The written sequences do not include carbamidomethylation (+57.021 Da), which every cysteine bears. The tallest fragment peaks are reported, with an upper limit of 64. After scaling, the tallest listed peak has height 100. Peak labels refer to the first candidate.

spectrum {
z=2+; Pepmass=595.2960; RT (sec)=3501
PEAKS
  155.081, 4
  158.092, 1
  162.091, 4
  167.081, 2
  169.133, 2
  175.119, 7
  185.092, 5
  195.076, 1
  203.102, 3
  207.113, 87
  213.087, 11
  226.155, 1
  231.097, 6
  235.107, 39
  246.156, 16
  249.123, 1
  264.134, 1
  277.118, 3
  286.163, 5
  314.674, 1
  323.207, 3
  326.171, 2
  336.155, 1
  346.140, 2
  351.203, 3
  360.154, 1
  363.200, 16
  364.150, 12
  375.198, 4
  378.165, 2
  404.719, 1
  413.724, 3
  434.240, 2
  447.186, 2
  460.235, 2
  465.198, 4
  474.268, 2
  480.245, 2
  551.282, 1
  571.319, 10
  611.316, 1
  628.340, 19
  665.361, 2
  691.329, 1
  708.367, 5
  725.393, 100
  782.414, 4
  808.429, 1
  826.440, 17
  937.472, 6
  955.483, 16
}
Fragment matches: 175.119 (y1 +R), 246.156 (y2 +A), 375.198 (y3 +E), 474.268 (y4 +V), 571.319 (y5 +P), 286.163 (y5²⁺), 628.340 (y6 +G), 314.674 (y6²⁺), 725.393 (y7 +P), 363.200 (y7²⁺), 826.440 (y8 +T), 413.724 (y8²⁺), 955.483 (y9 +E), 235.107 (b2 +SF), 364.150 (b3 +E), 465.198 (b4 +T), 158.092 (y1-NH3), 611.316 (y6-NH3), 708.367 (y7-NH3), 808.429 (y8-H2O), 404.719 (y8-H2O²⁺), 937.472 (y9-H2O), 346.140 (b3-H2O), 447.186 (b4-H2O), 207.113 (a2), 336.155 (a3), 155.081 (PG internal), 203.102 (ET-CO internal), 213.087 (ET-H2O internal), 231.097 (ET internal), 249.123 (FE-CO internal), 277.118 (FE internal), 326.171 (PVE internal), 351.203 (PGPV internal), 360.154 (FET-H2O internal), 378.165 (FET internal), 480.245 (PGPVE internal), 551.282 (PGPVEA internal)
ID: SFETPGPVEAR
Conf.: very strong, 99%
Lower-ranked matches: none
Mods: none
Elemental formula: C52H80N14O18
Mass error: -0.0 ppm
Intensity explained: 93%
Cleavages seen: 9 of 10
Protein match: 3,4-dihydroxy-2-butanone 4-phosphate synthase (ribB, Q5LSK6)
Residues: 2-12
Species: Ruegeria pomeroyi
Residues the ladder does not order: S1-F2

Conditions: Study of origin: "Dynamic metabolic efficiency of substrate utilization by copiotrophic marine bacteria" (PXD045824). The study covers Alteromonas macleodii and Ruegeria pomeroyi DSS-3. Recorded for this sample: strain: DSS-3; material: cells; medium: glucose + acetate. Enzymatic digestion was performed using trypsin. The mass spectrometer used for acquisition was Orbitrap Fusion.